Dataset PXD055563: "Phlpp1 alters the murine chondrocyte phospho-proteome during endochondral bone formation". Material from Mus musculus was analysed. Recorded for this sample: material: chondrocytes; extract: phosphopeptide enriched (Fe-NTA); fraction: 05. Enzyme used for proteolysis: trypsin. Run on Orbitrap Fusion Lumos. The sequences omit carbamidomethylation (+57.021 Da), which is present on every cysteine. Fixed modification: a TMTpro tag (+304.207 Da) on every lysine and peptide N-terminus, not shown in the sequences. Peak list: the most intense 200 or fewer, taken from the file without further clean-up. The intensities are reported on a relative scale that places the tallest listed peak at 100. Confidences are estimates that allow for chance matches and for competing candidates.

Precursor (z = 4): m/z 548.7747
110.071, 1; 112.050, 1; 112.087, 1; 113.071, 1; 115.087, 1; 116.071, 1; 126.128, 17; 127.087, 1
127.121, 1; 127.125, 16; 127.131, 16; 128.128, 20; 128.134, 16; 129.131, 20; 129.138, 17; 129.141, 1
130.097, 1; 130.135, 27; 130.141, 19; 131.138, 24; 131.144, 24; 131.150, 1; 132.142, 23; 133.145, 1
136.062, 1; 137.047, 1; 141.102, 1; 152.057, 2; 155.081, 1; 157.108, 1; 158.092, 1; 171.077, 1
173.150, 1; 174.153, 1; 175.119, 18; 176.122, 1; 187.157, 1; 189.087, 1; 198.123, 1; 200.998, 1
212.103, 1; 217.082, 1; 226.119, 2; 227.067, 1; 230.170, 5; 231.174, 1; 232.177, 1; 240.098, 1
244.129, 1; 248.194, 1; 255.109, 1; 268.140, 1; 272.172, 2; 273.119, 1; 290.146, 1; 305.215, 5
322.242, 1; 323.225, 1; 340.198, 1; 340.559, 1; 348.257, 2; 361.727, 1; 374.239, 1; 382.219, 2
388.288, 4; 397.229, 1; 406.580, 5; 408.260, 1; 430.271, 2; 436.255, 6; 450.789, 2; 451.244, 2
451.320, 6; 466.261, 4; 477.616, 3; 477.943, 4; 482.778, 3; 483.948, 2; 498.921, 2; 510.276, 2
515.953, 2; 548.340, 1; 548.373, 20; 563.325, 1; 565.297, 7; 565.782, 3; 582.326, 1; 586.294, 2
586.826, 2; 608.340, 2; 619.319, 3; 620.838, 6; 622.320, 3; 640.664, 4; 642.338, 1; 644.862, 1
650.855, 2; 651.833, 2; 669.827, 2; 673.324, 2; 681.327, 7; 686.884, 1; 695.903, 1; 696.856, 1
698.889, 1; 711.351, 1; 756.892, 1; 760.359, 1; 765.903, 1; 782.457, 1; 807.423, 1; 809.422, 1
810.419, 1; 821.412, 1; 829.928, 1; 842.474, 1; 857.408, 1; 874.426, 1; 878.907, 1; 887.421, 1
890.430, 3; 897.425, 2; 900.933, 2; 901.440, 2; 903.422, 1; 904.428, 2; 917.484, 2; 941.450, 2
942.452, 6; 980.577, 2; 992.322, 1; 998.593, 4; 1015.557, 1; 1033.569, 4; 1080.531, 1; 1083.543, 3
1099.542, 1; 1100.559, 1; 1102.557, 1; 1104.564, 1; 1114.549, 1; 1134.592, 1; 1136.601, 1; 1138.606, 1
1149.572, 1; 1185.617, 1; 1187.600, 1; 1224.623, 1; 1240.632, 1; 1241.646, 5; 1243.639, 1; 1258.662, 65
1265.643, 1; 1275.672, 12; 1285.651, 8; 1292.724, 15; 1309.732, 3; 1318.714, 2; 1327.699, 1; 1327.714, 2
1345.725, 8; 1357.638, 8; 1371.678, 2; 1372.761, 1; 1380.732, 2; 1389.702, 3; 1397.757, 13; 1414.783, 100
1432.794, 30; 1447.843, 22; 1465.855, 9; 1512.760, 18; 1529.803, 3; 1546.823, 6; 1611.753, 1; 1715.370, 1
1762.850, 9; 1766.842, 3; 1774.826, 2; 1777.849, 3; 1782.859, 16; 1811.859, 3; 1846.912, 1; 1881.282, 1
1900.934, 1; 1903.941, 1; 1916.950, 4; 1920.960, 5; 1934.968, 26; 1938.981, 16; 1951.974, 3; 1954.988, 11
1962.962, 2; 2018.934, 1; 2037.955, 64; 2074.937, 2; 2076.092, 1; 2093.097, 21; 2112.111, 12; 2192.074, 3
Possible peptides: {"MEDPQRS[+79.9663]QNKDR": "high"}
Modifications: phosphorylation on S7
Formula: C74[13C]14H149N24[15N]4O32PS
Calculated mass: 2191.0702 Da
Explained intensity: 41%
Bond coverage: 7 of 11
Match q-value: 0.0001
Source protein: Ephexin-1 (Ngef, Q8CHT1)
Position in protein: 690-701
Protein's organism: Mus musculus
Measured neutral mass: 2191.070 Da
Order not fixed by the main ion series: P4-S7, Q8-N9
Annotated peaks: immonium R-17 at 112.087, reporter at 126.128, reporter at 127.121, reporter at 127.125, reporter at 127.131, reporter at 128.128, reporter at 128.134, reporter at 129.131, reporter at 129.138, reporter at 129.141, reporter at 130.135, reporter at 130.141, reporter at 131.138, reporter at 131.144, reporter at 131.150, reporter at 132.142, reporter at 133.145, y1-18 at 157.108, y1-17 at 158.092, y1 at 175.119, y1 M+1 at 176.122, y2-17 at 273.119, y2 at 290.146, tag ion at 305.215, y3^2 at 361.727, internal PQR at 382.219, a1 at 408.260, b1 at 436.255, y5^2 at 482.778, b2 at 565.297, b7-98^2 at 565.782, b11^3 at 673.324, y11-98^2 at 829.928, b5-18 at 887.421, y6-98 at 1033.569, y9-98 at 1414.783, y9 at 1512.760, y10-98 at 1529.803, p at 2192.074